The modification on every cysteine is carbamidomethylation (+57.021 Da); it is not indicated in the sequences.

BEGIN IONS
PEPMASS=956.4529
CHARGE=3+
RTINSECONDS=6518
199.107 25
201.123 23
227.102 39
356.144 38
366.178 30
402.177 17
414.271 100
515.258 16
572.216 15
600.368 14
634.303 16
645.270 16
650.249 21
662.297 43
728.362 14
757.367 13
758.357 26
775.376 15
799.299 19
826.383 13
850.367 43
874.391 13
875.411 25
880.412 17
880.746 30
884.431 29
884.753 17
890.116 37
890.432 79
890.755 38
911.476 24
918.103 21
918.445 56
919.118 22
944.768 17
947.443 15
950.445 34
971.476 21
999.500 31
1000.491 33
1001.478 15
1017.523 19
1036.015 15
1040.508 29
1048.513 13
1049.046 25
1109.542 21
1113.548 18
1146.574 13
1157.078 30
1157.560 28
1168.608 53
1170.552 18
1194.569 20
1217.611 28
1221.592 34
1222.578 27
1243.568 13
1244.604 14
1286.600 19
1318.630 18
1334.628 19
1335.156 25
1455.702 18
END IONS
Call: DIHFDFEYLRPEDKEAYNQFLR with a sodium ion in place of a proton (+21.982 Da) (unlocalised) (40%)
Precursor neutral mass: 2866.337 Da
Assigned peaks:
  918.445 y21^3 iso1
  1168.608 y9
  850.367 b13^2
  950.445 precursor-H2O^3
  366.178 b3
  880.746 y20^3 iso1
  1040.508 y8
  911.476 y7
  201.123 a2
  1109.542 y17^2
  650.249 b5
  918.103 y21^3
  971.476 y15^2
  880.412 y20^3
  1036.015 y16^2

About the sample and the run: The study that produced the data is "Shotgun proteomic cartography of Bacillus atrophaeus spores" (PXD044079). The sample was sourced from Bacillus atrophaeus ATCC 9372. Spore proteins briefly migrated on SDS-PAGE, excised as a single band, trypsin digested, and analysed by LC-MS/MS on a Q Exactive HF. The sample: strain: ATCC 9372; material: spores; extract: SDS-PAGE single band, trypsin digest. Protease used: trypsin. Acquired on Q Exactive HF.